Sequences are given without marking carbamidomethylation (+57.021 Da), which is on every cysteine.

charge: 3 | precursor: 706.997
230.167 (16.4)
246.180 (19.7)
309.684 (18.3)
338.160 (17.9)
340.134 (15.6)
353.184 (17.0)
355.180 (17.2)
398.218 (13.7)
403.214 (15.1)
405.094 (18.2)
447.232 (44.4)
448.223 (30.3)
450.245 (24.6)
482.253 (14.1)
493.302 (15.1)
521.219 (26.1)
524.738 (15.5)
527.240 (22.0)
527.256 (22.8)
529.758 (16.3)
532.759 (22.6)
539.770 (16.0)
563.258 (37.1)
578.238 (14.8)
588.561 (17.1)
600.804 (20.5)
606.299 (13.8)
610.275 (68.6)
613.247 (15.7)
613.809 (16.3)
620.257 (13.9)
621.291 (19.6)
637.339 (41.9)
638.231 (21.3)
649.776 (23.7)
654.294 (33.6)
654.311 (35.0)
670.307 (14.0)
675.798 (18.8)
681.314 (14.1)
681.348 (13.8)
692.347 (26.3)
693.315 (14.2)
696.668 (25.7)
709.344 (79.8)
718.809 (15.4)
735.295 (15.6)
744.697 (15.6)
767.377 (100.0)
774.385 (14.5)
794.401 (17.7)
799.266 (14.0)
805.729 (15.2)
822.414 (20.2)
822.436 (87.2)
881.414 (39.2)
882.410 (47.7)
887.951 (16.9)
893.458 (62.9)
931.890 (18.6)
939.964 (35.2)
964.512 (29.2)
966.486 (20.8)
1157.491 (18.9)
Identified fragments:
  822.44 b7
  709.34 b6
  610.28 b5
  893.46 b8
  447.23 b8++
  637.34 y5
  881.41 y7
  964.51 b9
  521.22 y8++
  450.25 b4
  246.18 y2
  355.18 b6++
  539.77 b10++
  578.24 y9++
  681.35 a6
Ranked matches:
- QAHLCVLAANCDEPMYVK [0.95]
Molecular formula: C90H143N25O28S3 | Monoisotopic mass: 2117.9697 Da | Backbone bonds with an ion: 10 of 17 | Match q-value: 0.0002 | Residues whose order the peaks leave open: Q1-L4, D12-E13, P14-Y16, V17-K18

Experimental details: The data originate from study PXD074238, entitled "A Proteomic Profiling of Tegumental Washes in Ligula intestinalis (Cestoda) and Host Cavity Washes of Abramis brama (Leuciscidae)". The sample: extract: PBS wash with protease inhibitors. Enzymatic digestion was performed using trypsin. Acquisition was done on timsTOF Pro.